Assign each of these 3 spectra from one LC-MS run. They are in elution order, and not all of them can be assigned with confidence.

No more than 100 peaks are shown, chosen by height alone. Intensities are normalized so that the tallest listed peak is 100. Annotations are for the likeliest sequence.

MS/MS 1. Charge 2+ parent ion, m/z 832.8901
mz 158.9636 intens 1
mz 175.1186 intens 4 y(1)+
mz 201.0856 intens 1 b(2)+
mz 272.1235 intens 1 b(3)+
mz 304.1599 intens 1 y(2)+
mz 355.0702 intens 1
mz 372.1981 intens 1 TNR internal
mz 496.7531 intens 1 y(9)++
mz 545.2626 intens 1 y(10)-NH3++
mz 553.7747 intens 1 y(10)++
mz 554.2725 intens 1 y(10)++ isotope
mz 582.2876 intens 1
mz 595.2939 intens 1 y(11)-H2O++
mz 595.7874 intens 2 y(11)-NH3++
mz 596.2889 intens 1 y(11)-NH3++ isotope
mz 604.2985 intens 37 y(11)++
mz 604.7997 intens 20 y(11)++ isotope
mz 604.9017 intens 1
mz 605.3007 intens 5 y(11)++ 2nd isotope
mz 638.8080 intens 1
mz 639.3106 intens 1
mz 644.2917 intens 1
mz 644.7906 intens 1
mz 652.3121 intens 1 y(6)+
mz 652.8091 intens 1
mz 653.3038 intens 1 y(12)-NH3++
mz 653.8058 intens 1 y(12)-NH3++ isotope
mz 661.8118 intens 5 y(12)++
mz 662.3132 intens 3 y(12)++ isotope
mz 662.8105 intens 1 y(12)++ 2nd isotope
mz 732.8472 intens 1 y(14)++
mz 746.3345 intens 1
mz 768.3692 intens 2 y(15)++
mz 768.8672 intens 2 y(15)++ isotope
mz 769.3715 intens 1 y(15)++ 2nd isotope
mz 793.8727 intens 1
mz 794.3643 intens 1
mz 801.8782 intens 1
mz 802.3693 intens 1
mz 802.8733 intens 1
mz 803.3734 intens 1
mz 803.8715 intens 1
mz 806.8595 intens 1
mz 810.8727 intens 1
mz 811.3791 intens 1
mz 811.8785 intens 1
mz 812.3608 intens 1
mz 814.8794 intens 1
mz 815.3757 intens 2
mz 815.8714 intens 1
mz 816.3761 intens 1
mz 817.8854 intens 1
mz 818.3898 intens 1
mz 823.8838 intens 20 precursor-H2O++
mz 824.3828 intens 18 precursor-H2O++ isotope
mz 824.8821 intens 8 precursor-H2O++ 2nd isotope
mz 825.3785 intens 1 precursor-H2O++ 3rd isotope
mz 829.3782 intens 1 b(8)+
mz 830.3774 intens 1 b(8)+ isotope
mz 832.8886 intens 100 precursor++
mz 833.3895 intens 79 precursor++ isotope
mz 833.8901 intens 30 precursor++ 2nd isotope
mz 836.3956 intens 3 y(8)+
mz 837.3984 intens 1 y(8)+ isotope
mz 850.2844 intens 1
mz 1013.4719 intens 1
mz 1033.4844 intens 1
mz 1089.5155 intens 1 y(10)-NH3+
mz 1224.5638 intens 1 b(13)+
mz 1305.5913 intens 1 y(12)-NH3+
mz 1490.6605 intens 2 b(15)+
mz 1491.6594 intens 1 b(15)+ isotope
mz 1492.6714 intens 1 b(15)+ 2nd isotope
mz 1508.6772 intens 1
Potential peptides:
* EAAAN(deam)TNRPSPGGHER | secure
Formula: C66H105N25O26 | Precursor error: -0.4 ppm | Explained intensity: 95% | Protein's organism: Homo sapiens | Neutral mass: 1663.766 Da

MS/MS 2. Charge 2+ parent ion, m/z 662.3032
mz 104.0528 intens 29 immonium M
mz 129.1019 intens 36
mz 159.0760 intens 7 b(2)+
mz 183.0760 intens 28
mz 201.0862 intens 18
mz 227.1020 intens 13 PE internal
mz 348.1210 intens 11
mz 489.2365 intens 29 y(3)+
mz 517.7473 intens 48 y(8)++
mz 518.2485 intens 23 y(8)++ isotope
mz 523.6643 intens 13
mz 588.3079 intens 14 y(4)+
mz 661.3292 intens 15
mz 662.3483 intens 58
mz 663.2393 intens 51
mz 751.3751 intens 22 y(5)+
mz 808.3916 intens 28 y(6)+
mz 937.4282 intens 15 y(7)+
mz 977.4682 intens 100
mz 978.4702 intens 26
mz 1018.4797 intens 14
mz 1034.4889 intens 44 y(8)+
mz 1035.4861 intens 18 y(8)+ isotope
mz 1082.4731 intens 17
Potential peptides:
* SAMPEGYVQE(cam)R | favoured
Neutral mass: 1322.592 Da

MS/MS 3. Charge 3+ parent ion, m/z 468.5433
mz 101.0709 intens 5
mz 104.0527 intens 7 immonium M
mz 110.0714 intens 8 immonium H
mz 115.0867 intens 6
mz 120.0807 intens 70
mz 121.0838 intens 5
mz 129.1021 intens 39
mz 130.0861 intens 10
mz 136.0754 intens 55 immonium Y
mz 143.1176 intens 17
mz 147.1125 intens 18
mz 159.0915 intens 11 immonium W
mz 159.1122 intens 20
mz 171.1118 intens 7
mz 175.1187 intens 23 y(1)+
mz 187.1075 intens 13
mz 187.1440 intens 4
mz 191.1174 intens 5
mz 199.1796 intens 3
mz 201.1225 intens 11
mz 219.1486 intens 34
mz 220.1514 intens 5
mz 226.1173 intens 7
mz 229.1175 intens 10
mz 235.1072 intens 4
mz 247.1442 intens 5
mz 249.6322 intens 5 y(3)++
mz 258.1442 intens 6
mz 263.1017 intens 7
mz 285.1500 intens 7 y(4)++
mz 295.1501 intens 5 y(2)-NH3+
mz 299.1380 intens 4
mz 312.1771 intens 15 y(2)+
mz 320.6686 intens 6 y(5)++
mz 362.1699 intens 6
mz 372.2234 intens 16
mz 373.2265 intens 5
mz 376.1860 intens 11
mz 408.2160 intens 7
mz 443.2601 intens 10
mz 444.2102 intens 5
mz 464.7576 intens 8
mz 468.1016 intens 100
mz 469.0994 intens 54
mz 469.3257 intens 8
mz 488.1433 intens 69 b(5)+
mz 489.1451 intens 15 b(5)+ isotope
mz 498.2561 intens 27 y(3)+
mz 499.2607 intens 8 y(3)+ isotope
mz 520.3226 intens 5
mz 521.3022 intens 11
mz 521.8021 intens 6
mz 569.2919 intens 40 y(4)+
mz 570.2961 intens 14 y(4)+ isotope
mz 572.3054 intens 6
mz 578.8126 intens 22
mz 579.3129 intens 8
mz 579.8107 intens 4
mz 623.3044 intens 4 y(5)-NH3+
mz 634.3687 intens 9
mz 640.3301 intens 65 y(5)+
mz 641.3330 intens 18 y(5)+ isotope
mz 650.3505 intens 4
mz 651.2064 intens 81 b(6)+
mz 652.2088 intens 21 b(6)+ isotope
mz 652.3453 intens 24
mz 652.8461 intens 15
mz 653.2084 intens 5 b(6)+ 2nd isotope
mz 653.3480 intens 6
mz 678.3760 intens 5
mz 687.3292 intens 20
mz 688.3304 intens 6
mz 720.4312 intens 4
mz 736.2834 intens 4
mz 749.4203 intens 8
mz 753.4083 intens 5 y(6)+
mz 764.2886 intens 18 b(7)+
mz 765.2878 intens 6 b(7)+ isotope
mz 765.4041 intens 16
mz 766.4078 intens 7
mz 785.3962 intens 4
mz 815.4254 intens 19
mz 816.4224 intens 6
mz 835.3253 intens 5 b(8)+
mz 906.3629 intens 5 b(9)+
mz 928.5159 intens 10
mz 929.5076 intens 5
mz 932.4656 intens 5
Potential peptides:
* M(ox)GD(-h2o)ADYLAAWHR | uncertain
* M(ox)GDAD(-h2o)YLAAWHR | uncertain
The fragments leave the site open.
Protein's organism: Homo sapiens | Neutral mass: 1402.608 Da

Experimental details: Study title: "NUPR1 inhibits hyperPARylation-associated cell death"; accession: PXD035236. The specimen is from Homo sapiens. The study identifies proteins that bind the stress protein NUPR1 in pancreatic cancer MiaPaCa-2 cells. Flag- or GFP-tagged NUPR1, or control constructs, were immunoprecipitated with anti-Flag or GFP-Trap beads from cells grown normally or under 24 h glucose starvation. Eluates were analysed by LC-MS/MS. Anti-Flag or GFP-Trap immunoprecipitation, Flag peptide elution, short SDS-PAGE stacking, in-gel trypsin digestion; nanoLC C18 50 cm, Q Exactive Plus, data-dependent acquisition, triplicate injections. The sample: strain: MiaPaCa-2; material: cell lysate immunoprecipitate; genotype: GFP-NUPR1 overexpression; treatment: glucose starvation; time: 24 h; extract: anti-GFP immunoprecipitation (GFP-Trap). Protein digestion was performed with trypsin. Run on Q Exactive Plus, fragmented with HCD.